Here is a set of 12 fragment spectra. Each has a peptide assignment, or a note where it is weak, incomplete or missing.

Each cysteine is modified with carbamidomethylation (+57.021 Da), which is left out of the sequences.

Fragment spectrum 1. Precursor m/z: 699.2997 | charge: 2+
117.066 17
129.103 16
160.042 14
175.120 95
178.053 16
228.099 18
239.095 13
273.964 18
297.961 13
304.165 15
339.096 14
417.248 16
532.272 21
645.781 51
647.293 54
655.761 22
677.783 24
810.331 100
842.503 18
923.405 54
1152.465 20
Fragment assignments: a2 117.066, y1 175.120, b3-H2O 228.099, y2 304.165, y3 417.248, y4 532.272, y5 647.293, y6 810.331, y7 923.405, y9 1152.465
Candidates: {"GSTDNLM[Dioxidation]DDIER": 0.90}
Matched intensity: 65%; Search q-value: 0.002; Precursor neutral mass: 1396.585 Da

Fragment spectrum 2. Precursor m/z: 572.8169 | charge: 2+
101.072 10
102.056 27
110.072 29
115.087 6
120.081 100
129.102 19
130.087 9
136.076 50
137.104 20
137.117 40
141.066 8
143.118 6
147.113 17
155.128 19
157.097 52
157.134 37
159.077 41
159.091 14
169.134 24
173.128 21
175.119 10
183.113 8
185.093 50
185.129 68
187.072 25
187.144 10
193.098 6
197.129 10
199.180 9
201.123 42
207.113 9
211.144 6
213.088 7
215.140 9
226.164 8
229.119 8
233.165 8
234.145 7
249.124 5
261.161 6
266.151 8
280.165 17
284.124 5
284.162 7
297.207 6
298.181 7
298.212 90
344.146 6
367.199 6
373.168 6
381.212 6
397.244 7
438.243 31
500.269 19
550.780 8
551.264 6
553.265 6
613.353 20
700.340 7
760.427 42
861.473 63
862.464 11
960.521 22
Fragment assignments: F immonium 120.081, a2 157.097, int(PV-CO) 169.134, int(VT-CO) 173.128, int(VT-H2O) 183.113, b2 185.093, y1 185.129, int(PV) 197.129, int(VT) 201.123, int(DL) 229.119, int(FL-CO) 233.165, int(TF) 249.124, int(FL) 261.161, b3-H2O 266.151, b3 284.162, y5-H2O++ 298.181, y2 298.212, b4-H2O 367.199, y4 500.269, y5 613.353, y6 760.427, y7 861.473, b9 960.521
Candidates: {"SPVTFLSDLR[Label:13C(6)15N(4)]": 0.99}
Matched intensity: 54%; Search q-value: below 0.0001; Precursor neutral mass: 1143.619 Da

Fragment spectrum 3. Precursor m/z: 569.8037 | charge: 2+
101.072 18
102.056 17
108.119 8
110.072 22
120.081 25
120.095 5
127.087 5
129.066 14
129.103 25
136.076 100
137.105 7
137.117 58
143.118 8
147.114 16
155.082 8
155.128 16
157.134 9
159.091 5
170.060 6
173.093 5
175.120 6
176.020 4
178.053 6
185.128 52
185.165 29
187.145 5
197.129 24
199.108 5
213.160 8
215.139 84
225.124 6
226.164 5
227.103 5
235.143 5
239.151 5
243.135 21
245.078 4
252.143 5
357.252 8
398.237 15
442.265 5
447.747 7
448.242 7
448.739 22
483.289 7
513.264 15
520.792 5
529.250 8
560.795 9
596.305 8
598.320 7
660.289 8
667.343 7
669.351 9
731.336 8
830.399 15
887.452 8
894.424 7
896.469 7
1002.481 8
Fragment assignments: Q immonium 101.072, F immonium 120.081, y1 185.128, b2 252.143, y4 483.289, prec-H2O++ 560.795, y5 598.320, y6 669.351, y8 887.452, y9 1002.481
Candidates: {"K[Label:13C(6)15N(2)]DAFADAVQR[Label:13C(6)15N(4)]": 0.85}
Matched intensity: 17%; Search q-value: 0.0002; Precursor neutral mass: 1137.593 Da

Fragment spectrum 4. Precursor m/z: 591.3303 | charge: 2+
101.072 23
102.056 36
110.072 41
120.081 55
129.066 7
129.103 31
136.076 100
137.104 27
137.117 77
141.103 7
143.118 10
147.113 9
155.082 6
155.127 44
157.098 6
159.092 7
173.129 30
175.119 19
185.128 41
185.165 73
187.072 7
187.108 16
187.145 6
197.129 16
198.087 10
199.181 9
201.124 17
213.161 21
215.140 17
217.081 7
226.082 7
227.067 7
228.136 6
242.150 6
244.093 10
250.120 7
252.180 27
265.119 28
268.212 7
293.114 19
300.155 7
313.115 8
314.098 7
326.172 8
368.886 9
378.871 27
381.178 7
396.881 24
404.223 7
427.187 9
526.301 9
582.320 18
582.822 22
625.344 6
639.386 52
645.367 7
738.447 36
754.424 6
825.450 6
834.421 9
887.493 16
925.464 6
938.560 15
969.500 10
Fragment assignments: a1 101.072, y1 185.128, b2-H2O 226.082, b2-NH3 227.067, b2 244.093, b3-H2O 313.115, b3-NH3 314.098, b4-NH3 427.187, y4 526.301, prec-H2O++ 582.320, prec-NH3++ 582.822, y5 639.386, y6 738.447, y8 938.560
Candidates: {"QDSLVINLNR[Label:13C(6)15N(4)]": 0.99}
Matched intensity: 21%; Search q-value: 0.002; Precursor neutral mass: 1180.646 Da

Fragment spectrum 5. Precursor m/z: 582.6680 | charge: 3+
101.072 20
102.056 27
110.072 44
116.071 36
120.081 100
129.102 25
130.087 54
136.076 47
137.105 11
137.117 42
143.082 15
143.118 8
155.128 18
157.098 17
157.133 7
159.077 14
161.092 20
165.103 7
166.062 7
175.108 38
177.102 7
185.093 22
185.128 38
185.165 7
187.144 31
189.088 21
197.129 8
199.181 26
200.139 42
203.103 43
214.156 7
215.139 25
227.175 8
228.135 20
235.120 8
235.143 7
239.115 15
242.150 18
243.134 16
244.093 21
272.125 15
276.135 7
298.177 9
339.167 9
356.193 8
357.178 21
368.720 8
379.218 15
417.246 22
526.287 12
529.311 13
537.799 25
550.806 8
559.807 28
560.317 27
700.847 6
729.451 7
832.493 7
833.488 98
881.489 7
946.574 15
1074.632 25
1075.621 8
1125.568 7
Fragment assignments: Q immonium 101.072, E immonium 102.056, H immonium 110.072, a2 175.108, b2-H2O 185.093, y1 185.128, b2 203.103, b3-H2O 298.177, int(IEN-H2O) 339.167, int(NIQ) 356.193, int(IEN) 357.178, y6++ 368.720, y7++ 417.246, y9-NH3++ 529.311, y7 833.488, y8 946.574, y9 1074.632
Candidates: {"TTIENIQLPHTLLSR[Label:13C(6)15N(4)]": 0.85}
Matched intensity: 34%; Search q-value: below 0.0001; Precursor neutral mass: 1744.982 Da

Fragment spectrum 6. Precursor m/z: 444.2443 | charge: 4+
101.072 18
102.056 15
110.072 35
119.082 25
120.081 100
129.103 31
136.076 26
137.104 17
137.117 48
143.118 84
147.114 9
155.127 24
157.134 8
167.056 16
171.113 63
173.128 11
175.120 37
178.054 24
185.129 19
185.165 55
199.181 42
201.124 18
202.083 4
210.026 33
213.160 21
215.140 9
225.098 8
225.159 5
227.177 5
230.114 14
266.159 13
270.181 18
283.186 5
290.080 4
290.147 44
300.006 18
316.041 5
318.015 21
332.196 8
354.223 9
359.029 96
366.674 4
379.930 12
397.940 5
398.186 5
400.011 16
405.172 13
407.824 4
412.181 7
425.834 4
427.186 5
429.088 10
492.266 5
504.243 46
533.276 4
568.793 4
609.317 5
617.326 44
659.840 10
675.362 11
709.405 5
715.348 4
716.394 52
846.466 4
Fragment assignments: Q immonium 101.072, H immonium 110.072, F immonium 120.081, y1-H2O 137.117, y1 155.127, a2 199.181, b2 227.177, y2-NH3 266.159, y2 283.186, y3 354.223, y8++ 492.266, b9++ 533.276, y10++ 609.317, y11++ 659.840, y6 709.405, y7 846.466
Candidates: {"LITQTFSHHNQLAQK[Label:13C(6)15N(2)]": 0.95}
Matched intensity: 25%; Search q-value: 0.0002; Precursor neutral mass: 1772.948 Da

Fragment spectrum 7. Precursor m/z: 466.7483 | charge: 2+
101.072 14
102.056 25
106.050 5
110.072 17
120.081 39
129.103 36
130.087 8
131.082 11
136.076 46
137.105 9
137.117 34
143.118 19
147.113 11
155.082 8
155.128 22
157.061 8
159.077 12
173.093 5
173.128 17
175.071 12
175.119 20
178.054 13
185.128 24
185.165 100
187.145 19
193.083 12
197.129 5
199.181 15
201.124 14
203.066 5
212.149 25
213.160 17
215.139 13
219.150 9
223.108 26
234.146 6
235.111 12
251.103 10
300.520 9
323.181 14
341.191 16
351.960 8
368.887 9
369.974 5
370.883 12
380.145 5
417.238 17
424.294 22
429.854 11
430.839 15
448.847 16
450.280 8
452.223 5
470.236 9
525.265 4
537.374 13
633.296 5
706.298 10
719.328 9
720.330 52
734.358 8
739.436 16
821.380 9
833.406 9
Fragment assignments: E immonium 102.056, Y immonium 136.076, y1-H2O 137.117, y1 155.128, a2 185.165, y2 212.149, b2 213.160, y3-H2O 323.181, y3 341.191, int(SYE) 380.145, y4-H2O 452.223, y4 470.236, y5 633.296, y6 720.330, y7 833.406
Candidates: {"VISYEEGK[Label:13C(6)15N(2)]": 0.90}
Matched intensity: 38%; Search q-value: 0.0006; Precursor neutral mass: 931.482 Da

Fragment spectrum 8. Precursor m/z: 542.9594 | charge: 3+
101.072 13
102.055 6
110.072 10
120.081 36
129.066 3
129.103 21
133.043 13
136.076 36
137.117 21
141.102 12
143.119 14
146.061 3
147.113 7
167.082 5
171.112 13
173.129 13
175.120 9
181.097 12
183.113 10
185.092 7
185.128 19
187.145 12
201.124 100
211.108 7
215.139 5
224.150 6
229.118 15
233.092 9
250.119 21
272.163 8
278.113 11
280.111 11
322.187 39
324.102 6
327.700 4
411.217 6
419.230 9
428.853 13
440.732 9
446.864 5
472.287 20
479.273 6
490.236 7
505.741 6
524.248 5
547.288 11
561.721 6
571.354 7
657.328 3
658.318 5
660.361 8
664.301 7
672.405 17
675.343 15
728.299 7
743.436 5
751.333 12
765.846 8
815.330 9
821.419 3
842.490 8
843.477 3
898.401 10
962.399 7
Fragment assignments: Q immonium 101.072, E immonium 102.055, F immonium 120.081, y1 185.128, b2 224.150, y2 272.163, b8-H2O++ 411.217, y3 419.230, y4 547.288, y5-NH3 658.318, y5 675.343, b8-H2O 821.419
Candidates: {"SK[Label:13C(6)15N(2)]LGESQTLQQFSR[Label:13C(6)15N(4)]": 0.75}
Precursor neutral mass: 1625.856 Da

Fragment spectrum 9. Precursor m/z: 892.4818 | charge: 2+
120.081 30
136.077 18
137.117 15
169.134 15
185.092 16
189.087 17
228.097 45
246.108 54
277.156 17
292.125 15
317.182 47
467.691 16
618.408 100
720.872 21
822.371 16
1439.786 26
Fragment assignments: F immonium 120.081, y1-H2O 137.117, int(PS) 185.092, b2 189.087, b3-H2O 228.097, b3 246.108, y6 618.408, y14 1439.786
Candidates: {"TSGVPSGFNFTAPPVLGK[Label:13C(6)15N(2)]": 0.60}
Precursor neutral mass: 1782.949 Da

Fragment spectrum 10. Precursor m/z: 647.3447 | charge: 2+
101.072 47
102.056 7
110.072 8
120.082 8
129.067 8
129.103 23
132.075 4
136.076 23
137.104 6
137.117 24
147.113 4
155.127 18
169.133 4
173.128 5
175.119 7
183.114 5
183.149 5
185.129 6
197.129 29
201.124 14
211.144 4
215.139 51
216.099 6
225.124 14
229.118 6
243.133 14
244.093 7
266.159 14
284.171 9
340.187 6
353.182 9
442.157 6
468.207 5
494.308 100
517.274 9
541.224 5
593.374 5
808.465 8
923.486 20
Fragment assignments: Q immonium 101.072, a1 102.056, y1-H2O 137.117, y1 155.127, int(VP-CO) 169.133, int(PL-CO) 183.149, int(VP) 197.129, int(PL) 211.144, a2 215.139, int(SQ) 216.099, b2-H2O 225.124, b2 243.133, int(QD) 244.093, y2-H2O 266.159, y2 284.171, int(PLE) 340.187, b3-H2O 353.182, b4-H2O 468.207, y4 494.308, y9-H2O++ 517.274, y5 593.374, y7 808.465, y8 923.486
Candidates: {"EIQDSQVPLEK[Label:13C(6)15N(2)]": 0.99}
Matched intensity: 75%; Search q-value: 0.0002; Precursor neutral mass: 1292.675 Da

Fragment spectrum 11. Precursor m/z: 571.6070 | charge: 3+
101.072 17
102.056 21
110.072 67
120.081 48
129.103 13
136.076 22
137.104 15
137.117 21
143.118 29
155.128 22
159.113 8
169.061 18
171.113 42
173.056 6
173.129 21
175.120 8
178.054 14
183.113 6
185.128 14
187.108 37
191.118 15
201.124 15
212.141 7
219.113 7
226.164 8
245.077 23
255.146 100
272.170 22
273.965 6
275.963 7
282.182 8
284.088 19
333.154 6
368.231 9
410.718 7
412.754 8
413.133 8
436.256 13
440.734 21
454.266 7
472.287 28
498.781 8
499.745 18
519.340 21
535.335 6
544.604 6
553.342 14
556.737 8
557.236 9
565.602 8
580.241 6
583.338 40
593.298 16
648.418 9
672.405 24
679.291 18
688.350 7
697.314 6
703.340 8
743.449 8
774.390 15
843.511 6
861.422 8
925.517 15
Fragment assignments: a1 101.072, E immonium 102.056, H immonium 110.072, Y immonium 136.076, y1-H2O 137.117, y1 155.128, b2-NH3 169.061, y2 226.164, b3-NH3 284.088, b4-NH3 413.133, y8++ 499.745, y5-CH4SO 519.340, b10-H2O++ 556.737, b10-NH3++ 557.236, prec-H2O+++ 565.602, y5 583.338, b7-H2O 697.314, y7 861.422
Candidates: {"QGDEVSVHYDPM[Oxidation]IAK[Label:13C(6)15N(2)]": 0.70}
Precursor neutral mass: 1711.799 Da

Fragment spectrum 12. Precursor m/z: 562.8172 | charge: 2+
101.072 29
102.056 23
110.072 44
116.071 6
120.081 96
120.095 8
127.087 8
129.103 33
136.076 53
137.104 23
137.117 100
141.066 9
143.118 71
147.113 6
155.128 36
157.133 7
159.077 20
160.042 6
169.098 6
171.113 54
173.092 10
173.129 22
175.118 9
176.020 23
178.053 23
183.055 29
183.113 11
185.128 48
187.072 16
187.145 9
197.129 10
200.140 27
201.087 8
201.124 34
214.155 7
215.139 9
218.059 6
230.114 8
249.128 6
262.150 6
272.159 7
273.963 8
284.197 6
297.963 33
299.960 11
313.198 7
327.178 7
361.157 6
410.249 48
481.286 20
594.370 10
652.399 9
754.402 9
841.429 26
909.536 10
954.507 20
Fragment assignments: y1-H2O 137.117, a2 143.118, y1 155.128, b2 171.113, b3 284.197, y3 313.198, int(LSC) 361.157, y4 410.249, y5 481.286, y6 594.370, y7 754.402, y8 841.429
Candidates: {"AVLSCIAPSAK[Label:13C(6)15N(2)]": 0.99}
Matched intensity: 33%; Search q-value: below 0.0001; Precursor neutral mass: 1123.620 Da

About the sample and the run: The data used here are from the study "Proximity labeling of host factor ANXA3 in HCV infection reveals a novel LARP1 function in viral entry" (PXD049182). The study looks for host proteins near annexin A3 (ANXA3) in hepatitis C virus-infected hepatoma cells, using BioID2 proximity labeling with SILAC quantification. ANXA3-BioID2 or BioID2-only cells, HCV-infected or uninfected, were biotin-labeled. Proteolysis: trypsin. Peptides were fragmented with HCD and the spectra were recorded on Q Exactive.